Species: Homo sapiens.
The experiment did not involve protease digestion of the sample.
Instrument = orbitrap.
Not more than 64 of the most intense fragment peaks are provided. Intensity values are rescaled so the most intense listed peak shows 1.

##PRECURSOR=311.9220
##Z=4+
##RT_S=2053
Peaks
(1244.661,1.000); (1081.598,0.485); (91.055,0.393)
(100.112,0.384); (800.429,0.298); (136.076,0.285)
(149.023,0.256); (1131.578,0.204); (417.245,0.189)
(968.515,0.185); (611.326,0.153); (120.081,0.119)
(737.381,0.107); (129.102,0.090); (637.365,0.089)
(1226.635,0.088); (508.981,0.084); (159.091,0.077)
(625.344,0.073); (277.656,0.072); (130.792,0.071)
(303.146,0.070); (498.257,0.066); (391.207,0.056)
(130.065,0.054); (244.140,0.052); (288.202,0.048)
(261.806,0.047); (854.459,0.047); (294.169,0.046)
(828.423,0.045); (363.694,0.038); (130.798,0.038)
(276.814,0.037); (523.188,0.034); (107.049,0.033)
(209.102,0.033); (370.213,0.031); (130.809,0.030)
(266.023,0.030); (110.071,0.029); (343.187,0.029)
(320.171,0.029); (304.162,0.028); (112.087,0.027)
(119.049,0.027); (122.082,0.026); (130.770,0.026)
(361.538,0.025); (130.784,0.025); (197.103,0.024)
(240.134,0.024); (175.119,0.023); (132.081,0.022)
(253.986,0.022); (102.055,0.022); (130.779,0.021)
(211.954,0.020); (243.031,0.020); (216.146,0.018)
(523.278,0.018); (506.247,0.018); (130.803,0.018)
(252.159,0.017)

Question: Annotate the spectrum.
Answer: 102.055 -> imm E, 110.071 -> imm H, 112.087 -> imm R-NH3, 136.076 -> imm Y, 159.091 -> imm W, 276.814 -> b6 3+, 277.656 -> y4 2+, 288.202 -> y2, 303.146 -> b2-NH3, 320.171 -> b2, 370.213 -> y6 2+, 417.245 -> y3, 506.247 -> b3, 611.326 -> y5, 800.429 -> a6, 828.423 -> b6, 1081.598 -> y8, 1244.661 -> precursor

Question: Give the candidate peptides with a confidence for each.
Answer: YRWKGHERL [99%]